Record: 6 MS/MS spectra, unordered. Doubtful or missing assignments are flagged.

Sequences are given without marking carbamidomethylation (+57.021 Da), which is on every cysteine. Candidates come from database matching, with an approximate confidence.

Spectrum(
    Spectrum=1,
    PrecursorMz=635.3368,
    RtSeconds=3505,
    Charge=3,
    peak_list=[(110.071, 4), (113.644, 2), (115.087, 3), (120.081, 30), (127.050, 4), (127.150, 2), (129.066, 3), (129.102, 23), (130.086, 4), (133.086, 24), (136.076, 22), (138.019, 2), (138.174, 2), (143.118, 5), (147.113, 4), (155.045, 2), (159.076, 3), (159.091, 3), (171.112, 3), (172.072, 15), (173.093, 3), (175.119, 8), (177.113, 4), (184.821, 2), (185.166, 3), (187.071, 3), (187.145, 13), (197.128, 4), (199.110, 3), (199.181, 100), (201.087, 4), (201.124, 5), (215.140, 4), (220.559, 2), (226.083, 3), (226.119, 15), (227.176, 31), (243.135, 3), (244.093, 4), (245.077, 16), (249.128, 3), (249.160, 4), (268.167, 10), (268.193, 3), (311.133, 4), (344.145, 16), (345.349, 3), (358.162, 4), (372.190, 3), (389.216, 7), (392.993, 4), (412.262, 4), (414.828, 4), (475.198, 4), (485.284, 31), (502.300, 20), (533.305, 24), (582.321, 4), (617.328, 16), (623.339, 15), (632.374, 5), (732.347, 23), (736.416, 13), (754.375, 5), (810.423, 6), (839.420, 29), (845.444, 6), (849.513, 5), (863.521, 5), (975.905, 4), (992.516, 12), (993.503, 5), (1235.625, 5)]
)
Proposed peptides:
1. IIDEVVN[+0.9840]KFLDDLGNAK, 0.99
Monoisotopic mass: 1902.9939 Da; Precursor error: -2.8 ppm; Order taken from the database: D3-V6, N7-K8, G14-A16
Peak identities:
| m/z | ion |
|---|---|
| 147.113 | y1 |
| 389.216 | y4 |
| 502.300 | y5 |
| 617.328 | y6 |
| 732.347 | y7 |
| 845.444 | y8 |
| 992.516 | y9 |
| 1235.625 | y11 |
| 839.420 | y15++ |
| 227.176 | b2 |
| 129.102 | y1-H2O |
| 130.086 | y1-NH3 |
| 201.124 | y2-NH3 |
| 372.190 | y4-NH3 |
| 243.135 | y5-NH3++ |
| 358.162 | y7-NH3++ |
| 199.181 | a2 |
| 143.118 | internal LG-CO |
| 171.112 | internal LG |
| 172.072 | internal GN |
| 245.077 | internal DE |
| 344.145 | internal DEV |
| 120.081 | immonium F |

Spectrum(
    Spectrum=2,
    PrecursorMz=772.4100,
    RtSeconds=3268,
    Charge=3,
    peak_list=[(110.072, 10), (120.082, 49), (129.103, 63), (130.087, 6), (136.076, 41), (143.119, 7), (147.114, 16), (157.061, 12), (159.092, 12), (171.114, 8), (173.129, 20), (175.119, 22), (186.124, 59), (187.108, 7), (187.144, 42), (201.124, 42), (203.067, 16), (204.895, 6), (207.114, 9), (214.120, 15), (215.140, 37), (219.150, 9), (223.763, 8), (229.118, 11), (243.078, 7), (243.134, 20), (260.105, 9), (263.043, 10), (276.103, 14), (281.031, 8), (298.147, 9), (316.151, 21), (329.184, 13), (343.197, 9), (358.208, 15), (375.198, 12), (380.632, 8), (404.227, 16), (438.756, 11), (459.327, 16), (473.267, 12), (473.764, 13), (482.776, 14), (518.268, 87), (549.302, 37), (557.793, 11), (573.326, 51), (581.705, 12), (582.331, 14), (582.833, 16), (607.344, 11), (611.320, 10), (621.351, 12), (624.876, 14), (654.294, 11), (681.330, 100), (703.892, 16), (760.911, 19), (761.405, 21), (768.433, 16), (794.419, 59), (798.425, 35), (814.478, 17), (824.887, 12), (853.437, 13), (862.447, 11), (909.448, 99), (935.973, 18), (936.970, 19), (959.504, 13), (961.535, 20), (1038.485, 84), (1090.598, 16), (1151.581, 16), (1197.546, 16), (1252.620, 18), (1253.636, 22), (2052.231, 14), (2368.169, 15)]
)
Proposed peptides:
1. GKNVVHQLSVTLEDLYNGATR at M+1, 0.65
2. GKN[+0.9840]VVHQLSVTLEDLYNGATR, 0.15
3. GKNVVHQ[+0.9840]LSVTLEDLYNGATR, 0.10
Peak identities (best match):
| m/z | ion |
|---|---|
| 175.119 | y1 |
| 404.227 | y4 |
| 518.268 | y5 |
| 681.330 | y6 |
| 794.419 | y7 |
| 909.448 | y8 |
| 1038.485 | y9 |
| 1151.581 | y10 |
| 1252.620 | y11 |
| 186.124 | b2 |
| 438.756 | b8++ |
| 582.331 | b11++ |
| 760.911 | b14++ |
| 473.267 | b9-H2O++ |
| 473.764 | b9-NH3++ |
| 573.326 | b11-H2O++ |
| 173.129 | internal LS-CO |
| 187.108 | internal SV |
| 187.144 | internal TL-CO |
| 201.124 | internal LS |
| 214.120 | internal NV |
| 215.140 | internal TL |
| 229.118 | internal DL |
| 243.134 | internal LE |
| 329.184 | internal QLS |
| 110.072 | immonium H |
| 136.076 | immonium Y |
| 582.833 | b11++ 13C |
| 761.405 | b14++ 13C |

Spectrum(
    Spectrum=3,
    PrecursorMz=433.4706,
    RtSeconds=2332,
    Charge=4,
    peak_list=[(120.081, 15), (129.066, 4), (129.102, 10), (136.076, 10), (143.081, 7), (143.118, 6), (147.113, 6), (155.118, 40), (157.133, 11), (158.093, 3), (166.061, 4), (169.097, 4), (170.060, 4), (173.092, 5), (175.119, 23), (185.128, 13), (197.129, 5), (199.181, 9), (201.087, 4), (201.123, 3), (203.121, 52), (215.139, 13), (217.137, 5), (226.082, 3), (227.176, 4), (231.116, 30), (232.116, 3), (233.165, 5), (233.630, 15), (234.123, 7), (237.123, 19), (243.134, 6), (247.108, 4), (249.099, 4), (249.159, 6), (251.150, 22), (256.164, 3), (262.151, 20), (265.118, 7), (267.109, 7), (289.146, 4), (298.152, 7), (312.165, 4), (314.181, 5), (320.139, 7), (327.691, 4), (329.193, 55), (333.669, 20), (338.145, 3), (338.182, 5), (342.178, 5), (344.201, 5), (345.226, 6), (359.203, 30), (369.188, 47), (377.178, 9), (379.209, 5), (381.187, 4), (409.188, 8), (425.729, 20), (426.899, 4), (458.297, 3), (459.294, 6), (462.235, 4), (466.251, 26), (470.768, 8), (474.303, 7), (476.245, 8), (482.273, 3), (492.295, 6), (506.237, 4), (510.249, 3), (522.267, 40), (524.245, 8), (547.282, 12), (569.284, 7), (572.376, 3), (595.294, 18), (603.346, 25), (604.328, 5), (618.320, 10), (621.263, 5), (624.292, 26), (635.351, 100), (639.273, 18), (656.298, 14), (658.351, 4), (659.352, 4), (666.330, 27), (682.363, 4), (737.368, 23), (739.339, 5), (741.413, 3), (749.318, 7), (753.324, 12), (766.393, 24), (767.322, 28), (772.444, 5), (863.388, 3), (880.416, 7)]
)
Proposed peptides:
1. LHSEGDQLLAAEHPGR at M+1, 0.90
Monoisotopic mass: 1728.8543 Da; Order taken from the database: L1-H2, E4-G5, P14-G15
Peak identities:
| m/z | ion |
|---|---|
| 175.119 | y1 |
| 329.193 | y3 |
| 466.251 | y4 |
| 233.630 | y4++ |
| 595.294 | y5 |
| 298.152 | y5++ |
| 666.330 | y6 |
| 333.669 | y6++ |
| 737.368 | y7 |
| 369.188 | y7++ |
| 425.729 | y8++ |
| 482.273 | y9++ |
| 251.150 | b2 |
| 338.182 | b3 |
| 524.245 | b5 |
| 639.273 | b6 |
| 320.139 | b6++ |
| 880.416 | b8 |
| 158.093 | y1-NH3 |
| 312.165 | y3-NH3 |
| 289.146 | y5-H2O++ |
| 506.237 | b5-H2O |
| 621.263 | b6-H2O |
| 749.318 | b7-H2O |
| 863.388 | b8-NH3 |
| 624.292 | b12-NH3++ |
| 256.164 | internal LAA |
| 338.145 | internal AEH |

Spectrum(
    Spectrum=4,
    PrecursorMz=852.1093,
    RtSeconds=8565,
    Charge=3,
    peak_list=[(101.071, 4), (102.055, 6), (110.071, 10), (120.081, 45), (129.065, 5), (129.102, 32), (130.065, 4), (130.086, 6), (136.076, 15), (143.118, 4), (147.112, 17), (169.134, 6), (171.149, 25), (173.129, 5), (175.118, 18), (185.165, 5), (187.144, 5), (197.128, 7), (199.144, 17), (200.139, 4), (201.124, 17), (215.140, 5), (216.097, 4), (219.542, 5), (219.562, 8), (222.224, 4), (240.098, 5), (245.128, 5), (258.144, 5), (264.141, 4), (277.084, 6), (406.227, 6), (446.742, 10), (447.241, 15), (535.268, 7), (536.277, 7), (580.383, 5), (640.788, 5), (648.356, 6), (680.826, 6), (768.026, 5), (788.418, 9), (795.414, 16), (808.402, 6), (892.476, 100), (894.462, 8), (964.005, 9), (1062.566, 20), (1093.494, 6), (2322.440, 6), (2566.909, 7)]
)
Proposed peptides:
1. VVDNTTAKEFADSLGIPFLETSAK at M+1, 0.90
Monoisotopic mass: 2552.3010 Da; Order taken from the database: D3-L14, G15-I16, T21-A23
Peak identities:
| m/z | ion |
|---|---|
| 147.112 | y1 |
| 406.227 | y4 |
| 535.268 | y5 |
| 648.356 | y6 |
| 795.414 | y7 |
| 892.476 | y8 |
| 446.742 | y8++ |
| 1062.566 | y10 |
| 199.144 | b2 |
| 129.102 | y1-H2O |
| 130.086 | y1-NH3 |
| 200.139 | y2-H2O |
| 201.124 | y2-NH3 |
| 680.826 | b13-H2O++ |
| 171.149 | a2 |
| 216.097 | internal NT |
| 245.128 | internal PF |
| 258.144 | internal KE |
| 102.055 | immonium E |
| 120.081 | immonium F |
| 447.241 | y8++ 13C |

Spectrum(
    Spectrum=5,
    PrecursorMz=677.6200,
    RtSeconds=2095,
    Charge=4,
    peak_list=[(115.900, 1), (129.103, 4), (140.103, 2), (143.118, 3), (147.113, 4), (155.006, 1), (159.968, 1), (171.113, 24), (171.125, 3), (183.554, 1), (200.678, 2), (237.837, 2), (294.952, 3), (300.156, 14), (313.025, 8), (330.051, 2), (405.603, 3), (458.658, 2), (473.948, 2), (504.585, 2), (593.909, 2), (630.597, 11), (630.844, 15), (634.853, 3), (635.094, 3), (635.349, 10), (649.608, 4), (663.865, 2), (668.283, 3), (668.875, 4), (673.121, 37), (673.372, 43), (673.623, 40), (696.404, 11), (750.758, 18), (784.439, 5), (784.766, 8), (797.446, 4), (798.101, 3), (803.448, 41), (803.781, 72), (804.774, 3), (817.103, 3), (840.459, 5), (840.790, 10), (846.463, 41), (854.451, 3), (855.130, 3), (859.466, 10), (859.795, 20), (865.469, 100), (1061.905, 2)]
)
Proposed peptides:
1. IGEGTYGVVYKGRHKTTGQVVAMKK, 0.90
Monoisotopic mass: 2706.4639 Da; Precursor error: -4.8 ppm; Order taken from the database: G7-K24
Peak identities:
| m/z | ion |
|---|---|
| 147.113 | y1 |
| 696.404 | y19+++ |
| 750.758 | y20+++ |
| 784.439 | y21+++ |
| 803.448 | y22+++ |
| 846.463 | y23+++ |
| 635.094 | y23++++ |
| 865.469 | y24+++ |
| 171.113 | b2 |
| 300.156 | b3 |
| 129.103 | y1-H2O |
| 143.118 | a2 |
| 673.121 | precursor-H2O++++ |
| 673.372 | precursor-NH3++++ |
| 673.623 | precursor-NH3++++ 13C |
| 784.766 | y21+++ 13C |
| 803.781 | y22+++ 13C |

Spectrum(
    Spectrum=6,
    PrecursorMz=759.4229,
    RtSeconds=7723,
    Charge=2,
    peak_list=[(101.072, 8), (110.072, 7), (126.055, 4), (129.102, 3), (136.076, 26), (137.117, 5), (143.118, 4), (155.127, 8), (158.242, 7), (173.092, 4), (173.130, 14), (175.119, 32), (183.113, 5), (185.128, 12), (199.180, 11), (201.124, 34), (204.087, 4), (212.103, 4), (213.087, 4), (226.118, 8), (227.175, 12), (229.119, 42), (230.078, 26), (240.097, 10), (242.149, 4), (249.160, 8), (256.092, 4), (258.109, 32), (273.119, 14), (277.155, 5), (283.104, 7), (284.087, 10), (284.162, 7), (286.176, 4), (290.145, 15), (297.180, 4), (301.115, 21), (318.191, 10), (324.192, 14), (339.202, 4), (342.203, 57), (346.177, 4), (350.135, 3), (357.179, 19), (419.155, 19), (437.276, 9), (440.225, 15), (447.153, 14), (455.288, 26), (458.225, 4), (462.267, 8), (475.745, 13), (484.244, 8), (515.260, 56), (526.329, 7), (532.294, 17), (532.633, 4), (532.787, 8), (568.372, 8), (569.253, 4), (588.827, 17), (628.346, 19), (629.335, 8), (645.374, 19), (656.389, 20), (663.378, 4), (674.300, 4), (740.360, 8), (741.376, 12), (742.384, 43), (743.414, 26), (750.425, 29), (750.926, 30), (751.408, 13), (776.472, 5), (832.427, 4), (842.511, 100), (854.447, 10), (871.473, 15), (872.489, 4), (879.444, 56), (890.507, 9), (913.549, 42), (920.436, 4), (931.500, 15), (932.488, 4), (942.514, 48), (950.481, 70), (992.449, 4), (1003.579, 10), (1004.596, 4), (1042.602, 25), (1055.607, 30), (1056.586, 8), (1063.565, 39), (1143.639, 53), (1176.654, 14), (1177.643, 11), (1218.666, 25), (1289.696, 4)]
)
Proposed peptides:
1. EVLLLAHNLPQN[+0.9840]R, 0.85
Monoisotopic mass: 1516.8362 Da; Precursor error: -3.2 ppm; Order taken from the database: E1-V2, P10-Q11
Peak identities:
| m/z | ion |
|---|---|
| 175.119 | y1 |
| 290.145 | y2 |
| 515.260 | y4 |
| 628.346 | y5 |
| 742.384 | y6 |
| 879.444 | y7 |
| 440.225 | y7++ |
| 950.481 | y8 |
| 475.745 | y8++ |
| 1063.565 | y9 |
| 532.294 | y9++ |
| 1176.654 | y10 |
| 588.827 | y10++ |
| 645.374 | y11++ |
| 229.119 | b2 |
| 342.203 | b3 |
| 455.288 | b4 |
| 568.372 | b5 |
| 776.472 | b7 |
| 890.507 | b8 |
| 273.119 | y2-NH3 |
| 324.192 | b3-H2O |
| 437.276 | b4-H2O |
| 872.489 | b8-H2O |
| 201.124 | a2 |
| 750.425 | precursor-H2O++ |
| 750.926 | precursor-NH3++ |
| 185.128 | internal LA |
| 199.180 | internal LL-CO |
| 226.118 | internal PQ |
| 227.175 | internal LL |
| 339.202 | internal LPQ |
| 101.072 | immonium Q |
| 110.072 | immonium H |

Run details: The sample material stems from Homo sapiens. The peptides come from proteins digested with trypsin. Fragmentation was carried out by HCD.